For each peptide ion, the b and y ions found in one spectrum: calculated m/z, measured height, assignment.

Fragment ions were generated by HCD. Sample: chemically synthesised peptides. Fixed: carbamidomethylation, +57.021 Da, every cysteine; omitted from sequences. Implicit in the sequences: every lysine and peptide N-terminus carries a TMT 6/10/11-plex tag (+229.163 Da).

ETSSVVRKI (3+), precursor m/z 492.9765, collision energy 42
132.1019	30	y1
323.2341	60	y3²⁺
359.2128	400	b1
372.7683	50	y4²⁺
422.3025	50	y5²⁺
460.2605	240	b2
465.8185	60	y6²⁺
489.3598	759	y2
494.7849	170	b7²⁺
509.3345	110	y7²⁺
547.2925	390	b3
559.8584	400	y8²⁺
634.3245	999	b4
733.3929	400	b5
744.5293	20	y4
832.4614	100	b6
930.6298	20	y6
988.5625	40	b7
1017.6618	20	y7
1118.7095	30	y8

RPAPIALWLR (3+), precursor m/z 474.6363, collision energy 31
175.1190	889	y1
193.6393	180	b1²⁺
242.1657	10	b2²⁺
277.6842	320	b3²⁺
288.2030	100	y2
294.1868	30	y4²⁺
326.2106	220	b4²⁺
382.7527	300	b5²⁺
386.2713	100	b1
418.2712	470	b6²⁺
434.7738	150	y7²⁺
470.2924	20	y8²⁺
483.3241	20	b2
518.8187	10	y9²⁺
554.3612	160	b3
567.8529	869	b8²⁺
587.3664	470	y4
624.3950	350	b9²⁺
658.4035	999	y5
764.4980	50	b5
771.4875	260	y6
835.5352	120	b6
868.5403	430	y7
939.5775	20	y8
948.6192	340	b7
1036.6302	170	y9
1134.6985	70	b8

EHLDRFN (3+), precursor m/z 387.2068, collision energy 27
133.0608	50	y1
248.6395	549	b2²⁺
305.1815	40	b3²⁺
332.6743	50	y5²⁺
359.2128	569	b1
362.6950	90	b4²⁺
401.2037	60	y6²⁺
436.2303	130	y3
440.7455	50	b5²⁺
496.2717	999	b2
514.2798	40	b6²⁺
551.2573	639	y4
664.3413	450	y5

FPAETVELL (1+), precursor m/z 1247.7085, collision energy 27
377.2386	639	b1
474.2914	40	b2
545.3285	150	b3
674.3711	430	b4
775.4188	420	b5
871.4771	410	y8
874.4872	609	b6
1003.5298	919	b7
1116.6139	999	b8

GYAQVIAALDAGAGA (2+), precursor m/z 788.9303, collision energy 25
147.0764	138	y2
218.1135	103	y3
275.1350	172	y4
346.1721	172	y5
461.1991	138	y6
574.2831	172	y7
645.3203	69	y8
649.3507	172	b4
716.3574	103	y9
748.4191	586	b5
861.5032	999	b6
932.5403	792	b7
1003.5774	896	b8
1116.6615	310	b9
1231.6884	344	b10
1302.7255	379	b11

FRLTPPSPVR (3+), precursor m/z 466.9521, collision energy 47
175.1190	999	y1
186.1237	10	y3²⁺
267.1735	549	b2²⁺
274.1874	50	y2
278.1661	30	y5²⁺
323.7155	50	b3²⁺
326.6925	30	y6²⁺
371.2401	270	y3
374.2394	420	b4²⁺
377.2386	350	b1
422.7657	90	b5²⁺
458.2722	200	y4
471.2921	160	b6²⁺
514.8082	130	b7²⁺
533.3397	80	b2
555.3250	699	y5
563.3345	30	b8²⁺
646.4238	30	b3
652.3777	420	y6
747.4715	40	b4
753.4254	50	y7
866.5094	50	y8
1028.6090	20	b7

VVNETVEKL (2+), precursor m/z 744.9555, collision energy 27
329.2386	899	b1
428.3070	460	b2
489.3598	390	y2
542.3500	110	b3
618.4024	220	y3
671.3926	280	b4
679.4082	999	b8²⁺
717.4708	140	y4
772.4402	130	b5
818.5185	240	y5
871.5087	150	b6
947.5611	130	y6
1000.5513	230	b7
1061.6040	340	y7
1160.6724	450	y8

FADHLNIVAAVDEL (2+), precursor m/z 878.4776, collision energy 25
261.1445	10	y2
376.1714	50	y3
475.2399	20	y4
520.7900	470	b7²⁺
546.2770	30	y5
563.3027	40	b3
570.3242	430	b8²⁺
597.3299	10	y11²⁺
605.8427	759	b9²⁺
617.3141	60	y6
641.3613	999	b10²⁺
690.8955	200	b11²⁺
700.3616	40	b4
716.3825	30	y7
748.4089	430	b12²⁺
812.9302	340	b13²⁺
927.4886	50	b6
1040.5726	110	b7
1139.6411	160	b8
1193.6525	10	y11
1210.6782	80	b9
1281.7153	30	b10
1380.7837	20	b11

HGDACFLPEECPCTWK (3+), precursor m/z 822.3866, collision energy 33
270.1424	20	b3²⁺
305.6609	90	b4²⁺
367.2291	130	b1
376.2757	599	y1
385.6763	549	b5²⁺
412.2203	50	y4²⁺
424.2506	30	b2
459.2105	260	b6²⁺
460.7467	390	y5²⁺
515.7525	80	b7²⁺
539.2775	290	b3
540.7620	100	y6²⁺
562.3550	529	y2
564.2789	10	b8²⁺
610.3146	200	b4
628.8002	20	b9²⁺
663.4027	430	y3
693.3215	20	b10²⁺
718.3310	150	y9²⁺
770.3453	440	b5
774.8730	10	y10²⁺
917.4137	649	b6
920.4861	999	y5
1030.4978	749	b7
1080.5168	150	y6
1209.5593	70	y7
1256.5931	40	b9
1338.6019	30	y8
1385.6357	40	b10
1435.6548	130	y9
1545.6664	20	b11

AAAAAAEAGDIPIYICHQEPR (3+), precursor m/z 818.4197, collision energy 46
175.1190	240	y1
272.1717	529	y2
301.2073	220	b1
372.2444	330	b2
401.2143	30	y3
443.2816	529	b3
514.3187	919	b4
529.2729	80	y4
585.3558	999	b5
656.3929	549	b6
666.3318	110	y5
785.4355	230	b7
826.3624	120	y6
856.4726	50	b8
913.4941	30	b9
939.4465	70	y7
1028.5210	160	b10
1102.5099	70	y8
1215.5939	40	y9
1312.6467	70	y10

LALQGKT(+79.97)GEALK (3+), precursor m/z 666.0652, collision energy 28
343.2543	529	b1
376.2757	470	y1
414.2914	290	b2
489.3598	200	y2
527.3754	170	b3
535.3604	519	b6²⁺
560.3969	500	y3
625.8673	859	b7²⁺
642.8701	40	y7²⁺
654.3781	160	b8²⁺
655.4340	180	b4
671.3808	220	y8²⁺
689.4395	90	y4
718.8994	490	b9²⁺
746.4610	999	y5
754.4179	120	b10²⁺
791.9521	90	y10²⁺
810.9600	120	b11²⁺
827.4707	230	y11²⁺

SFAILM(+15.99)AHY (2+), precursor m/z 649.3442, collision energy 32
182.0812	20	y1
269.1099	20	y4²⁺
317.2022	60	b1
319.1401	679	y2
390.1772	180	y3
464.2707	80	b2
535.3077	380	b3
537.2126	60	y4
558.8073	210	b8²⁺
648.3918	999	b4
650.2966	50	y5
761.4759	909	b5
763.3807	10	y6
834.4178	10	y7
908.5113	549	b6
979.5484	629	b7
981.4863	20	y8